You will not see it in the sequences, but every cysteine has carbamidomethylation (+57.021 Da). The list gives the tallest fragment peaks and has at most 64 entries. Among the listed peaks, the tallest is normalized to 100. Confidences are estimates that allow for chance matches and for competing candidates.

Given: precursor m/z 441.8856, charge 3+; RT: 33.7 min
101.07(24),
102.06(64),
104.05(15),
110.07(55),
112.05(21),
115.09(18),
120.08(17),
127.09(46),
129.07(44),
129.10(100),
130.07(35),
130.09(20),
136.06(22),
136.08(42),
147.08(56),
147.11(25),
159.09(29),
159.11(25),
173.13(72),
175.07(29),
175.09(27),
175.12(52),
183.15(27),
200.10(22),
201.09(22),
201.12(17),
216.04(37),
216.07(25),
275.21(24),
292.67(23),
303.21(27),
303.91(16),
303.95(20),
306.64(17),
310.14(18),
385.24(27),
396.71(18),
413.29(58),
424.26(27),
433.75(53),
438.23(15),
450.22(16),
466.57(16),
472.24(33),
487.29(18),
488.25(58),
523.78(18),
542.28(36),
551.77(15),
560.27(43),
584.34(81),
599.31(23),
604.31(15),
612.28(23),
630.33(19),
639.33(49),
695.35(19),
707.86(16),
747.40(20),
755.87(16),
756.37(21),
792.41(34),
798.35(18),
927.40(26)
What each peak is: 101.07 -> imm(Q); 102.06 -> imm(E); 104.05 -> imm(M); 110.07 -> imm(H); 129.10 -> y1-H2O; 130.09 -> y1-NH3; 147.11 -> y1; 173.13 -> a2; 200.10 -> y3 2+; 201.12 -> b2; 396.71 -> y7 2+; 695.35 -> y6; 792.41 -> y7
Suggested sequence: TVAEMPPAQDHK
Estimated probability: 0.90
Modifications: none
Theoretical neutral mass: 1322.6289 Da
Error: +4.6 ppm
Bond coverage: 5 of 11
Taxon: Mus musculus
Stretches of unproven order: T1-V2, A3-M5, P7-Q9, D10-H11

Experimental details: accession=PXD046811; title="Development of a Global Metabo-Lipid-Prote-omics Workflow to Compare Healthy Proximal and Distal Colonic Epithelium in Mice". Sample source (organism): Mus musculus. Conditions of this sample: genotype: wild type; health: healthy. Peptides were produced with trypsin as the protease. Fragmentation by HCD; spectra measured on Q Exactive HF-X.